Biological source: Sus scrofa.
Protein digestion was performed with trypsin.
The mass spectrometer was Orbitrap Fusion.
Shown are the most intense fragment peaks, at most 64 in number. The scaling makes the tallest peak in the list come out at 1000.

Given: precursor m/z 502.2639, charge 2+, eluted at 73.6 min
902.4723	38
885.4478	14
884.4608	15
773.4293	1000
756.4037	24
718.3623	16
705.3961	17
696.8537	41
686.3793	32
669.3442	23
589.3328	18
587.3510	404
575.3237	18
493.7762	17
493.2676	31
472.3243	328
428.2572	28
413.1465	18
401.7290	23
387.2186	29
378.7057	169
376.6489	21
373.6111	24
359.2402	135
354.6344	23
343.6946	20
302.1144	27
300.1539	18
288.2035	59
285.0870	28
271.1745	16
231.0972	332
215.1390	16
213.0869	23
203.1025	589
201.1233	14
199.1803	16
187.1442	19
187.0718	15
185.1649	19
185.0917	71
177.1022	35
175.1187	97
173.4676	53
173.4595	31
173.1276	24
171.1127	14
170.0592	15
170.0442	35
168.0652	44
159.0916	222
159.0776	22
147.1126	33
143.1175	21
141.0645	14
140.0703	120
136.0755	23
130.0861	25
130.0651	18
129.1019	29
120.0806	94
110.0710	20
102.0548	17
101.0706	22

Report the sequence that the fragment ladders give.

The neutral mass of the precursor (m/z 502.2639, 2+) is 1002.513 Da.

Start at 19.018 (water plus a proton) and follow the y series from the C-terminus:
y1 175.1187: +156.1009 = R
y2 288.2035: +113.0848 = L/I
y3 359.2402: +71.0367 = A
y4 472.3243: +113.0841 = L/I
y5 587.3510: +115.0267 = D
y6 773.4293: +186.0783 = W
y7 902.4723: +129.0430 = E
Last y ion to MH+: 101.05 = T

With a calculated mass of 1002.513 Da, TEWDLALR is the matched peptide. The ladders do not distinguish L from I.

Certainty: 0.99
What each peak is:
* 102.0548 = imm E
* 159.0916 = imm W
* 175.1187 = y1
* 203.1025 = a2
* 213.0869 = b2-H2O
* 231.0972 = b2
* 271.1745 = y2-NH3
* 288.2035 = y2
* 300.1539 = internal DLA
* 302.1144 = internal WD
* 359.2402 = y3
* 378.7057 = y6-NH3²⁺
* 387.2186 = y6²⁺
* 472.3243 = y4
* 587.3510 = y5
* 756.4037 = y6-NH3
* 773.4293 = y6
* 884.4608 = y7-H2O
* 885.4478 = y7-NH3
* 902.4723 = y7